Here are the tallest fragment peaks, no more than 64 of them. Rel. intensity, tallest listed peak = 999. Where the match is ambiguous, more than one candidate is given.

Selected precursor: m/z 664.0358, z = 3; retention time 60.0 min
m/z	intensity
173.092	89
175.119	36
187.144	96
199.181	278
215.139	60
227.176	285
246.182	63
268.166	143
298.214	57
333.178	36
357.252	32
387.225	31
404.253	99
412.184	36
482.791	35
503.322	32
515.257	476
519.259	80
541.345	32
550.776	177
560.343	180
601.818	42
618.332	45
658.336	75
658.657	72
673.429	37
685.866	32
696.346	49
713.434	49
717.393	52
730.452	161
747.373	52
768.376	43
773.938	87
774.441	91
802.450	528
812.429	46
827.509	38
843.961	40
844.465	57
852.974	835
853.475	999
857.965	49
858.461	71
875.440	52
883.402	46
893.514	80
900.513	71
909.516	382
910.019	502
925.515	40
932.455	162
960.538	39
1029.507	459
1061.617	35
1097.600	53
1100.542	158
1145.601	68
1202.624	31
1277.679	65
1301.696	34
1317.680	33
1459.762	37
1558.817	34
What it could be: {"ATLTGLRPGTEYGIGVSAVK": "99%"}
Calculated monoisotopic mass: 1989.0895 Da
Matched intensity: 57%
Bond coverage: 13 of 19
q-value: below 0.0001
Observed mass: 1989.086 Da
Order not fixed by the main ion series: A1-T2, P8-E11, S17-A18, V19-K20
Ion assignments:
173.092	89	b2
175.119	36	n/a
187.144	96	n/a
199.181	278	n/a
215.139	60	n/a
227.176	285	n/a
246.182	63	y2
268.166	143	b3-H2O
298.214	57	n/a
333.178	36	n/a
357.252	32	n/a
387.225	31	b4
404.253	99	y4
412.184	36	n/a
482.791	35	n/a
503.322	32	y5
515.257	476	n/a
519.259	80	n/a
541.345	32	n/a
550.776	177	n/a
560.343	180	y6
601.818	42	n/a
618.332	45	n/a
658.336	75	n/a
658.657	72	n/a
673.429	37	y7
685.866	32	n/a
696.346	49	n/a
713.434	49	b7
717.393	52	y14++
730.452	161	y8
747.373	52	n/a
768.376	43	n/a
773.938	87	y15++
774.441	91	y15++ isotope
802.450	528	y16++
812.429	46	n/a
827.509	38	n/a
843.961	40	y17-H2O++
844.465	57	y17-NH3++
852.974	835	y17++
853.475	999	y17++ isotope
857.965	49	n/a
858.461	71	n/a
875.440	52	n/a
883.402	46	n/a
893.514	80	y9
900.513	71	y18-H2O++
909.516	382	y18++
910.019	502	y18++ isotope
925.515	40	n/a
932.455	162	n/a
960.538	39	n/a
1029.507	459	n/a
1061.617	35	n/a
1097.600	53	b11
1100.542	158	n/a
1145.601	68	n/a
1202.624	31	n/a
1277.679	65	y13
1301.696	34	n/a
1317.680	33	b13
1459.762	37	n/a
1558.817	34	n/a
Probable co-eluting peptide: LLAPGQEVWADK, charge 2, m/z 663.86; its peaks: b2 227.18, b3 298.21, y3 333.18, y4 519.26, y5 618.33, y6 747.37, y8 932.46, y9 1029.51, y10 1100.54

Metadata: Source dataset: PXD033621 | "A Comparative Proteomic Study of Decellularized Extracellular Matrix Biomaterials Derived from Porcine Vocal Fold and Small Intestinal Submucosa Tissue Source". The biological source of the sample is Sus scrofa. The study compares the proteomes of decellularized extracellular matrix (dECM) biomaterials from two porcine tissue sources. Native vocal fold tissue, vocal fold dECM, and a commercial small intestinal submucosa dECM were each analysed in six runs. Vocal fold dECM made by NaCl lysis, nuclease and isopropanol washes, then cryomilling. Lysates run as a single stacking gel band, reduced with DTT, alkylated with iodoacetic acid, trypsin digested. Nano-LC C18 3 h gradient, Orbitrap Fusion, HCD top speed. Experimental condition: material: vocal fold; treatment: decellularized. Enzyme used for proteolysis: trypsin. Instrument used: Orbitrap Fusion.